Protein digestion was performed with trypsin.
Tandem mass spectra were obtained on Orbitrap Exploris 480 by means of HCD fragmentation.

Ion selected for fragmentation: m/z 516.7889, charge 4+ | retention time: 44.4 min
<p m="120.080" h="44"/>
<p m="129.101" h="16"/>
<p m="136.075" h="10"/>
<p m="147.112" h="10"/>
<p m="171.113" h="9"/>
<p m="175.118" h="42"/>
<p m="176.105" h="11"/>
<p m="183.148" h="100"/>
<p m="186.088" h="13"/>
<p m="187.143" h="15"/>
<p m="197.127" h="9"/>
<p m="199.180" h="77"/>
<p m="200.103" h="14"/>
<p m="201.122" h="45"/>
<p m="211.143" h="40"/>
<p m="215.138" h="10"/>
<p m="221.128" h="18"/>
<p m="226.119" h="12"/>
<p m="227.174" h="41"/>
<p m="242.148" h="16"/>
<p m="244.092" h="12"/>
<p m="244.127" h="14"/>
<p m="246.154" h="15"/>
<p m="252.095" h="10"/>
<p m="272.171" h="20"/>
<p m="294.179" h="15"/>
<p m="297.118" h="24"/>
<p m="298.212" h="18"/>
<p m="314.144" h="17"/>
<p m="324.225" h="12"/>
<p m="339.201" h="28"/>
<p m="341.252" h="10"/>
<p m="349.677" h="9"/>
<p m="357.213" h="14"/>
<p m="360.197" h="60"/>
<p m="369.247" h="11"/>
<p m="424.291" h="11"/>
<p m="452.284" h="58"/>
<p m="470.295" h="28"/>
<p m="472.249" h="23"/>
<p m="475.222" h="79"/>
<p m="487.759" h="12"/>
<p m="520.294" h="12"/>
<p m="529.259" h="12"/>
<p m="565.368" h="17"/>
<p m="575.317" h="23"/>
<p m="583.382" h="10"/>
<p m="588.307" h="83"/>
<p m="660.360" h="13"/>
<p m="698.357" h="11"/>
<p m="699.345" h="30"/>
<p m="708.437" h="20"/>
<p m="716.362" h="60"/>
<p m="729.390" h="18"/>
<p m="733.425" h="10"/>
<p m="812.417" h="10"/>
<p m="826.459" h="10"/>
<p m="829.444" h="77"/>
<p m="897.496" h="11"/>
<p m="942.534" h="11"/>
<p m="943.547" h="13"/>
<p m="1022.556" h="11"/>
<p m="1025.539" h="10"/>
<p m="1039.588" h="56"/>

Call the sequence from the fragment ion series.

From precursor m/z 516.7889 and charge 4+, the neutral mass comes to 2063.126 Da.

y series from the C-terminal end, starting value H2O + H+ (19.018):
y1 175.118: +156.100 = R
y2 246.154: +71.036 = A
y3 360.197: +114.043 = N
y4 475.222: +115.025 = D
y5 588.307: +113.085 = L/I
y6 716.362: +128.055 = Q
y7 829.444: +113.082 = L/I
y8 942.534: +113.090 = L/I
y9 1039.588: +97.054 = P
From the final y ion to the whole peptide (MH+): 1024.55 = a gap of unknown composition

Starting from a proton (1.007), the b series reads from the N-terminus:
b2 227.174: +226.167 = a gap consistent with L/I + L/I
b3 298.212: +71.038 = A
b4 369.247: +71.035 = A
b5 470.295: +101.048 = T
b6 583.382: +113.087 = L/I
b8 826.459: +243.077 = a mass that would fit D + Q, or E + N
b9 897.496: +71.037 = A

Given the precursor mass, the b ion at 897.496 and the y ion at 1039.588 break bonds that are 128.06 apart: Q

So far the sequence reads (226.167 Da)AATL(243.077 Da)AQPLLQLDNAR, with masses in place of the unread parts. Each L may be isoleucine.

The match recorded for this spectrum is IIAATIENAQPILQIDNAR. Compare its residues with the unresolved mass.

226.167 = II (calculated 226.168)
243.077 = EN (calculated 243.086)
Whole peptide: calculated 2063.138 Da, measured 2063.126.

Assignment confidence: confident
Interpreted peaks:
* 183.148 = PI-CO internal
* 588.307 = y(5)
* 475.222 = y(4)
* 199.180 = a(2)
* 829.444 = y(7)
* 716.362 = y(6)
* 360.197 = y(3)
* 452.284 = b(5)-H2O
* 1039.588 = y(9)
* 175.118 = y(1)
* 227.174 = b(2)
* 211.143 = PI internal
* 699.345 = y(6)-NH3
* 470.295 = b(5)
* 339.201 = QPI internal
* 575.317 = y(10)-H2O²⁺
* 298.212 = b(3)
* 314.144 = NAQ internal
* 565.368 = b(6)-H2O
* 242.148 = LQ internal
* 187.143 = TI-CO internal
* 246.154 = y(2)
* 244.127 = AAT internal
* 200.103 = AQ internal
* 357.213 = IAAT internal
* 324.225 = PIL internal
* 226.119 = QP internal
* 520.294 = y(9)²⁺
* 244.092 = EN internal
* 369.247 = b(4)
* 1022.556 = y(9)-NH3
* 942.534 = y(8)
* 897.496 = b(9)
* 698.357 = y(6)-H2O
* 583.382 = b(6)
* 215.138 = TI internal
* 826.459 = b(8)
* 812.417 = y(7)-NH3
* 341.252 = a(4)
* 349.677 = y(6)-H2O²⁺
* 197.127 = TI-H2O internal